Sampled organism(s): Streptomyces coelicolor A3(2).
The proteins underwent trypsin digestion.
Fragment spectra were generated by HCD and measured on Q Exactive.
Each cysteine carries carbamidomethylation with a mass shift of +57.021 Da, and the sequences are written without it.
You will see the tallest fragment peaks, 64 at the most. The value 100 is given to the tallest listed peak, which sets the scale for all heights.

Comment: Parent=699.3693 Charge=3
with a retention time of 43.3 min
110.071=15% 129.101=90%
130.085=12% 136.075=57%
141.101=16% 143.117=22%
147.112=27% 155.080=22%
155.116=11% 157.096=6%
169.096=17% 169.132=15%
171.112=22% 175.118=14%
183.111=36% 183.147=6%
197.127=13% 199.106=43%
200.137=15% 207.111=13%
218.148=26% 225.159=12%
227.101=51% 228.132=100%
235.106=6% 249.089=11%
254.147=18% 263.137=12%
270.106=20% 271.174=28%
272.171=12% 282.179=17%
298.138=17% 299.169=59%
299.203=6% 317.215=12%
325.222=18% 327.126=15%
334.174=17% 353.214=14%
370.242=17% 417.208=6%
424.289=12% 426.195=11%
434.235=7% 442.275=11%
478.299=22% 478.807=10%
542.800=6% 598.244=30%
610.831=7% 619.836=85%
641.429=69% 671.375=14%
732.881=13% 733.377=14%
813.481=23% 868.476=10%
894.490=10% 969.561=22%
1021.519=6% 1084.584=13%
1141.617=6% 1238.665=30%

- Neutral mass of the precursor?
  The neutral mass is 2095.086 Da, from (m/z − 1.00728) × 3.

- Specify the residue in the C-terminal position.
  Lysine, i.e. K.

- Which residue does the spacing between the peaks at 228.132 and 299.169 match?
  The observed gap, 71.037, agrees with the residue mass of alanine (A), 71.037.

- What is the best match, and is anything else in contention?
    AGVAVYAPEPGN[+0.9840]GVGDPVKVAK: 0.99

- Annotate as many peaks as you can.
  129.10 (y1-H2O), 130.09 (y1-NH3), 136.08 (Imm-Y), 141.10 (int. AP-CO), 143.12 (int. VA-CO), 147.11 (y1), 155.08 (int. PG), 157.10 (int. GV), 169.10 (int. AP), 169.13 (int. PV-CO), 171.11 (int. VA), 197.13 (int. PV), 199.11 (int. PE-CO), 200.14 (a3), 207.11 (int. YA-CO), 218.15 (y2), 227.10 (int. PE), 228.13 (b3), 235.11 (int. YA), 263.14 (int. VY), 270.11 (int. PGN[+0.9840]), 271.17 (a4), 298.14 (int. APE), 299.17 (b4), 299.20 (y3-H2O), 317.22 (y3), 325.22 (int. PVK), 327.13 (int. PGN[+0.9840]G), 334.17 (int. AVY), 424.29 (int. PVKV), 426.20 (int. PGN[+0.9840]GV), 542.80 (y11^2+), 610.83 (y13-H2O^2+), 619.84 (y13^2+), 641.43 (y6), 732.88 (y15^2+), 733.38 (y15^2+ iso1), 813.48 (y8), 969.56 (y10), 1084.58 (y11), 1141.62 (y12), 1238.67 (y13)

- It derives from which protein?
  Signal recognition particle protein (ffh, O69874), residues 188 to 209.

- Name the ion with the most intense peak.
  m/z 228.132 is labelled b3, which refers to the first 3 residues (AGV), charge 1+.

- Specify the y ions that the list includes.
  y1, y2, y3, y6, y8, y10, y11, y12, y13 and y15.

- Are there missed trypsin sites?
  Yes: after K19 (1 in all).